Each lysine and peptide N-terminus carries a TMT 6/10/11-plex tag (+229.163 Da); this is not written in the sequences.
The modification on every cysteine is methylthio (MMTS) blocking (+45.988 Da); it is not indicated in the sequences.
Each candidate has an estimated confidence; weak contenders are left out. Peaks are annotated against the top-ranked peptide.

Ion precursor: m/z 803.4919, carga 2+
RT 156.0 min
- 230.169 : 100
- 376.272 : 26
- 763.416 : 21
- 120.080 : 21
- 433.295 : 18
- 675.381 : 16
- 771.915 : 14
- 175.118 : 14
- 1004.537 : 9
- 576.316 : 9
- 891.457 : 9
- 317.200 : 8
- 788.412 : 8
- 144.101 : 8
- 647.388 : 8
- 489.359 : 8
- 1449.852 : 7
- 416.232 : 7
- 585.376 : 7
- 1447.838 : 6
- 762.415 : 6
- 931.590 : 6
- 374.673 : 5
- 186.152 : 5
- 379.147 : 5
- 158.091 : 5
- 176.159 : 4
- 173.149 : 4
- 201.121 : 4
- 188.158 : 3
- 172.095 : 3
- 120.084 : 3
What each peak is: 376.272 = y1 | 489.359 = y2 | 931.590 = y6 | 317.200 = b1 | 576.316 = b4 | 675.381 = b5 | 762.415 = b6 | 891.457 = b7 | 1004.537 = b8 | 647.388 = a5 | 230.169 = tag ion
Best hit: STTGVSEILLK
Confidence: firm
Calculated mass: 1604.9755 Da; Matched intensity: 54%; Bond coverage: 8 of 10; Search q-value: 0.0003; Observed mass: 1604.969 Da

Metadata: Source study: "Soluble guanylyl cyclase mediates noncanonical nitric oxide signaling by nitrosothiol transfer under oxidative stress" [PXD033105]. Species listed for the study: Mus musculus and Rattus norvegicus. Enzyme used for proteolysis: trypsin. Instrument = Q Exactive HF.